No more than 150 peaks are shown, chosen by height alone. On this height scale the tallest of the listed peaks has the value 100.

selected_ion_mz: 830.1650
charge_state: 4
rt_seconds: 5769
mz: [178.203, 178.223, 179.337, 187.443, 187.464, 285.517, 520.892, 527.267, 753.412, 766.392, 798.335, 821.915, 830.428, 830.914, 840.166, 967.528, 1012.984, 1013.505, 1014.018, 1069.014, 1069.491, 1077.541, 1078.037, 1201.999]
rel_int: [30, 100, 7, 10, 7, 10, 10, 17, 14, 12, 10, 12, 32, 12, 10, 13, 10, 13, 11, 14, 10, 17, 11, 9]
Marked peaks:
y4 527.267
y8 967.528
y13++ 766.392
y17++ 1012.984
y14-NH3++ 821.915
Best hit: AK(gg)YYIQNGIQSFMQNYSSIDVLLHQSR (prob. 60%) or other (prob. 40%)

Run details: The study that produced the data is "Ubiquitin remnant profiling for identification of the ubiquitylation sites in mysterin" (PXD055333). Origin (species): Homo sapiens. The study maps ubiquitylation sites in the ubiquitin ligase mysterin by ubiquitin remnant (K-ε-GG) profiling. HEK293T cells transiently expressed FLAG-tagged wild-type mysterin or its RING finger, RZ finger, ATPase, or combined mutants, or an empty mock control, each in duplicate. Recorded for this sample: strain: HEK293T; material: cells; genotype: mysterin RING finger mutant (H4014N) overexpression; extract: K-ε-GG ubiquitin remnant peptide enrichment. Digestion protease: trypsin. For these measurements the instrument was Orbitrap Fusion Lumos and fragmentation was done by HCD.